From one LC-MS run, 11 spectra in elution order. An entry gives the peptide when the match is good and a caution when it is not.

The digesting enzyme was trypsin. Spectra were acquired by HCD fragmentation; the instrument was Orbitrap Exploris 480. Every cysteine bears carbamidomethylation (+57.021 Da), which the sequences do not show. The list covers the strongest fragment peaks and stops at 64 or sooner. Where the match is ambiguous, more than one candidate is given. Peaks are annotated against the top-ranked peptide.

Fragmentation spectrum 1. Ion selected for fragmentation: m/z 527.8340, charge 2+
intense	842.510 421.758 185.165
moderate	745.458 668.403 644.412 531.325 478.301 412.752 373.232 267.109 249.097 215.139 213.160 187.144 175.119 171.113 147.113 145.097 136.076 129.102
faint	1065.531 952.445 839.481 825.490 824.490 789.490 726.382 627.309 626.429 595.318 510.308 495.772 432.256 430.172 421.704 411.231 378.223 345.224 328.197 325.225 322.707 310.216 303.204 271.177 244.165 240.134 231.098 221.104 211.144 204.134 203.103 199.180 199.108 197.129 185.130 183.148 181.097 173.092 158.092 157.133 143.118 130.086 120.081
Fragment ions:
158.092: y1-NH3
171.113: int PT-CO
175.119: y1
181.097: int PT-H2O
183.148: int LP-CO
185.165: a2
187.144: int TL-CO
197.129: int TL-H2O
199.108: int PT
211.144: int LP
213.160: b2
215.139: int TL
310.216: b3
322.707: y5++
373.232: y6++
412.752: y7-H2O++
421.758: y7++
432.256: y3
478.301: y8++
531.325: y4
644.412: y5
745.458: y6
825.490: y7-NH3
842.510: y7
Match: VLPTLVK(me)DR (0.55); VLPTLVKD(me)R (0.35)
The fragments leave the site open.
Neutral mass: 1053.653 Da

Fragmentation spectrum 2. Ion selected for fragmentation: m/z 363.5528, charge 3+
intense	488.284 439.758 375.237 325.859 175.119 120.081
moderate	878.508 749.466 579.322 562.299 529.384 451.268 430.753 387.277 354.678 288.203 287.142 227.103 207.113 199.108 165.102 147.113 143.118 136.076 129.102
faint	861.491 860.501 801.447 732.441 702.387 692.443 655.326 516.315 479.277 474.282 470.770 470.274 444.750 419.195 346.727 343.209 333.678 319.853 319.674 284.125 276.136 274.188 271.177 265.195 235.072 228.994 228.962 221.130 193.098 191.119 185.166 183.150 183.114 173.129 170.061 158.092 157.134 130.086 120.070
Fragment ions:
136.076: imm. Y
158.092: y1-NH3
175.119: y1
183.150: a2
199.108: int PE-CO
227.103: int PE
265.195: y4++
274.188: y2
284.125: int PEG
325.859: y8+++
346.727: y5++
375.237: y6++
430.753: y7-H2O++
439.758: y7++
479.277: y8-H2O++
488.284: y8++
529.384: y4
692.443: y5
702.387: b6
732.441: y6-NH3
749.466: y6
860.501: y7-H2O
861.491: y7-NH3
878.508: y7
Match: LPEGYK(me)LVR (0.90)
Elemental formula: C51H85N13O13
Calculated mass: 1087.6390 Da
Explained intensity: 64%
Neutral mass: 1087.637 Da

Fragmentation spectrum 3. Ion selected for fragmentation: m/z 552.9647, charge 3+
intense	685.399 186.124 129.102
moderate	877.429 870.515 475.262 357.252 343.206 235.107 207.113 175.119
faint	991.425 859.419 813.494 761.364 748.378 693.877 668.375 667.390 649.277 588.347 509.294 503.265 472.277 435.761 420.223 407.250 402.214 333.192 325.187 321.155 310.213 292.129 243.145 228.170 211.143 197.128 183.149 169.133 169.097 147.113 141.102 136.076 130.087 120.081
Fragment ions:
129.102: y1-H2O
130.087: y1-NH3
147.113: y1
186.124: y2-H2O
693.877: y13++
Match: GGGVPVLVAVHQN(deam)HSGK (0.20); GGGVPVLVAVHQ(deam)NHSGK (0.15)
The fragments leave the site open.
Neutral mass: 1655.872 Da

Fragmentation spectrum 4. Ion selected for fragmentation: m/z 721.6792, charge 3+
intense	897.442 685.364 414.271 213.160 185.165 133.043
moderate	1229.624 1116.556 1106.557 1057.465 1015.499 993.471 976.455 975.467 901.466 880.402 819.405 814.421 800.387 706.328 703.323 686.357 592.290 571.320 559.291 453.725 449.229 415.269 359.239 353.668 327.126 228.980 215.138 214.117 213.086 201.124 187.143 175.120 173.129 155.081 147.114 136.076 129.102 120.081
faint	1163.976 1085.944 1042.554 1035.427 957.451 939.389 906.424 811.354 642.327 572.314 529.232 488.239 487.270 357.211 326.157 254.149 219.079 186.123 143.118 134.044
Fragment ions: nothing assigned
Match: no reliable match
Neutral mass: 2162.016 Da

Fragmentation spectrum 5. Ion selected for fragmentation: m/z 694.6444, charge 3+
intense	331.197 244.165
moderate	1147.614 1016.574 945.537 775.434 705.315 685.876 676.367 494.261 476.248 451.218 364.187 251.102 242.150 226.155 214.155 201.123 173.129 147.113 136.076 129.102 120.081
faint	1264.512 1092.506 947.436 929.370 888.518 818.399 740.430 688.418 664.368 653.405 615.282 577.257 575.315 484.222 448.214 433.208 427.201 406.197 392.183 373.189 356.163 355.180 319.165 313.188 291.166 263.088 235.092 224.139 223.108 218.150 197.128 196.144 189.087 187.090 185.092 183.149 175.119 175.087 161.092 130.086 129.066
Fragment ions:
120.081: imm. F
161.092: a2
175.119: y1
189.087: b2
433.208: b4
448.214: y4
577.257: y5
705.315: y6
818.399: y7
947.436: y8
Match: TSFPTHDFW(ox)ELQESGER (0.30); TSFPTH(ox)DFWELQESGER (0.05)
The fragments leave the site open.
Neutral mass: 2080.911 Da

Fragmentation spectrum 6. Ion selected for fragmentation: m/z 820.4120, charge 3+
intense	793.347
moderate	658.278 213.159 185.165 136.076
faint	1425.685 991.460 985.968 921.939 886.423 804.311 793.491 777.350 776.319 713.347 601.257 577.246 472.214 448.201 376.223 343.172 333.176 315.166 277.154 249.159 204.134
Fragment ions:
136.076: imm. Y
185.165: a2
204.134: y2
213.159: b2
315.166: y3-H2O
333.176: y3
376.223: b3
448.201: y4
577.246: y5
713.347: y13++
886.423: y17++
921.939: y18++
985.968: y20++
991.460: y9
1425.685: y13
Match: VLYLGAASGTTPSHISDIVES(fo)EGK (0.40)
Neutral mass: 2458.214 Da

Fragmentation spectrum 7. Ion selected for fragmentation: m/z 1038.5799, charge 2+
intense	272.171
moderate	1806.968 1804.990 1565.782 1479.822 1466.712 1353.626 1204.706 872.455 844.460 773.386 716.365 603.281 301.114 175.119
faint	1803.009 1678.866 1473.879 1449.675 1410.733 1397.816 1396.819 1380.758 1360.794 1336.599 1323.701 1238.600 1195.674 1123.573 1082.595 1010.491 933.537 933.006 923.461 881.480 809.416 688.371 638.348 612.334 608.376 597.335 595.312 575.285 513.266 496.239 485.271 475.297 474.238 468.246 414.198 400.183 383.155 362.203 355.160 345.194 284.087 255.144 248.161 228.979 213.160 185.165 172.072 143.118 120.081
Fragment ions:
175.119: y1
255.144: y2-NH3
272.171: y2
345.194: b3
474.238: b4
575.285: a5
597.335: y5
603.281: b5
608.376: int PLLGQV
688.371: a6
716.365: b6
773.386: b7
844.460: a8
872.455: b8
881.480: y8
1082.595: b10
1195.674: b11
1204.706: y11
1360.794: y13
1380.758: b13
1473.879: y14
1479.822: b14
1803.009: y17
1804.990: b17
Match: K(me)MAEELGVPLLGQVPLDPR (0.90)
Elemental formula: C93H158N24O27S
Calculated mass: 2075.1449 Da
Explained intensity: 65%
Neutral mass: 2075.145 Da

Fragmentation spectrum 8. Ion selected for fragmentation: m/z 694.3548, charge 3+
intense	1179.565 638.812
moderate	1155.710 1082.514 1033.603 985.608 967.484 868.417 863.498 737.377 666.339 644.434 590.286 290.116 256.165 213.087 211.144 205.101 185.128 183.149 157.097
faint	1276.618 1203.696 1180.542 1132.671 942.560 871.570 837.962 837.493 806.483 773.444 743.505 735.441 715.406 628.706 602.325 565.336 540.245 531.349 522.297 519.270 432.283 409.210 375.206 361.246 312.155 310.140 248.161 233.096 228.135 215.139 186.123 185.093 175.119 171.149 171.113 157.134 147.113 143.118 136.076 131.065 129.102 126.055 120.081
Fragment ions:
175.119: y1
215.139: a2
602.325: y6
715.406: y7
1180.542: b10
Match: IETNN(deam)LHEVESVLGVEAAR (0.25); IETN(deam)NLHEVESVLGVEAAR (0.15); YVMNKLSSGQRLMGFGHR (0.05)
Neutral mass: 2080.043 Da

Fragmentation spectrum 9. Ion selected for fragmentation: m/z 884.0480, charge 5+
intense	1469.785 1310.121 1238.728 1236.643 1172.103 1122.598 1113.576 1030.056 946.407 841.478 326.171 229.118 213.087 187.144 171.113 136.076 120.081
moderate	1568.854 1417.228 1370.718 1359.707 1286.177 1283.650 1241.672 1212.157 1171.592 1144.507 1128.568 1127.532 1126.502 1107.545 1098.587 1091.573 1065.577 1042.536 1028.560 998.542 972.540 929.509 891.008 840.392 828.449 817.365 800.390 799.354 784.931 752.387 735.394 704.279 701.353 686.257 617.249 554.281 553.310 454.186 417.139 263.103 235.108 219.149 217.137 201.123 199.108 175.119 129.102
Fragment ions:
120.081: imm. F
136.076: imm. Y
171.113: int AV
175.119: y1
199.108: int PT
201.123: int SI
213.087: int PD
229.118: int DL
235.108: int AY
263.103: int DF
326.171: int PDL
454.186: b5
554.281: int PDLID
617.249: b6
701.353: int PDLIDF
704.279: b7
735.394: y12++
784.931: y13++
799.354: b8-H2O
817.365: b8
828.449: y6
840.392: b16-H2O++
841.478: y14++
891.008: y15++
946.407: b9
972.540: y16++
998.542: y8
1030.056: y17++
1065.577: y18++
1113.576: y9
1122.598: y19++
1126.502: b11-H2O
1144.507: b11
1236.643: y21++
1241.672: y10
1286.177: y22++
1359.707: y23++
1370.718: y11
1417.228: y24++
1469.785: y12
1568.854: y13
Match: MGHGAYSIEPTPDLIDFVEVNADYVLVVEKDAVFQQLHR at M+1 (0.99)
Elemental formula: C200H304N50O61S
Calculated mass: 4414.1944 Da
Explained intensity: 73%
Neutral mass: 4415.204 Da (M+1 peak)

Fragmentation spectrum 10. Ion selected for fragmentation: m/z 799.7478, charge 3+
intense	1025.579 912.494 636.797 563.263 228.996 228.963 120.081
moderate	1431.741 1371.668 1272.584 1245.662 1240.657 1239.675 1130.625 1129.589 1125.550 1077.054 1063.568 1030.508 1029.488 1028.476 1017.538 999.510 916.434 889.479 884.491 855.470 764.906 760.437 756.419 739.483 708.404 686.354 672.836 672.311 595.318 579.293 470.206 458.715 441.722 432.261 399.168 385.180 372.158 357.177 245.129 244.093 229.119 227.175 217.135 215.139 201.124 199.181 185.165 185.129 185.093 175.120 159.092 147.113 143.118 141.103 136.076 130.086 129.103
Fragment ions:
120.081: imm. F
136.076: imm. Y
175.120: y1
201.124: int LS
217.135: a2
229.119: int EV
244.093: int QD
245.129: b2
357.177: int DIQ
399.168: b4-H2O
432.261: y4
458.715: b8++
579.293: b10++
595.318: y5
636.797: b11++
708.404: y6
855.470: y7
912.494: y8
916.434: b8
1025.579: y9
1029.488: b9
1239.675: y11
1272.584: b11
1371.668: b12
Match: FPDGREVDIQDVIGFLYGLSR at M+1 (0.99)
Elemental formula: C109H166N28O33
Calculated mass: 2395.2172 Da
Explained intensity: 52%
Neutral mass: 2396.222 Da (M+1 peak)

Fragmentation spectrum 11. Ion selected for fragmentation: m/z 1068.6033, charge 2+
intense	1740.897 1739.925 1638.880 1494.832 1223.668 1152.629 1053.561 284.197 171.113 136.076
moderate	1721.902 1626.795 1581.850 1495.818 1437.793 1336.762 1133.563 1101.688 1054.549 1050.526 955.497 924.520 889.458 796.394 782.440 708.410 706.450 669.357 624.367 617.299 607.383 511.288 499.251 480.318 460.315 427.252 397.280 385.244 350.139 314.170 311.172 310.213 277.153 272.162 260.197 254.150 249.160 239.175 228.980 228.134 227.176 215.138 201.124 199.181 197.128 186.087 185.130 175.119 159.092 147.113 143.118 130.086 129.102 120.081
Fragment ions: nothing assigned
Match: not identified
Neutral mass: 2135.192 Da